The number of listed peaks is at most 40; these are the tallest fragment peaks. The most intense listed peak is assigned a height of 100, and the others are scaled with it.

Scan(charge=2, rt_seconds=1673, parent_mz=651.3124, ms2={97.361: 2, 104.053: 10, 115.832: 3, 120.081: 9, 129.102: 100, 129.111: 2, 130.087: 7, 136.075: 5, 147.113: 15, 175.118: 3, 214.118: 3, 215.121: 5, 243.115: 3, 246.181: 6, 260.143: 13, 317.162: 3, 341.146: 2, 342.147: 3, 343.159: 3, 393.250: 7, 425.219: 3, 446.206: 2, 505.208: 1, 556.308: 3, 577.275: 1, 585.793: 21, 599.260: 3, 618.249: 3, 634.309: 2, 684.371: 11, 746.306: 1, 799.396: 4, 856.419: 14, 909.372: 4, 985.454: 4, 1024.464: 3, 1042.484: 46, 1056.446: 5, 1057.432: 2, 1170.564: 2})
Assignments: 129.102 y1-H2O | 1042.484 y10 | 585.793 y11++ | 147.113 y1 | 856.419 y8 | 260.143 b2 | 684.371 y6 | 104.053 imm M | 120.081 imm F | 130.087 y1-NH3 | 393.250 y3 | 246.181 y2 | 1056.446 b10 | 136.075 imm Y | 909.372 b9 | 799.396 y7 | 985.454 y9 | 243.115 b2-NH3 | 556.308 y4 | 1024.464 y10-H2O | 317.162 b3 | 618.249 b6 | 446.206 b4 | 1170.564 y11 | 577.275 y11-NH3++ | 746.306 b8
Top hit: MKGEGN(deam)GAYFVK (prob. 0.99)
Chemical formula: C58H88N14O18S
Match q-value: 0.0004
Source protein: Glutamate dehydrogenase (Pden_3872, A1B8U4)
Observed mass: 1300.610 Da

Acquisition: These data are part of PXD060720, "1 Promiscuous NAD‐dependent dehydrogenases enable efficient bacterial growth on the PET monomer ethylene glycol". The material is from Paracoccus denitrificans SD1. Conditions of this sample: material: cells. Protein cleavage by trypsin. The instrument was Orbitrap Exploris 480, and the fragmentation method was HCD.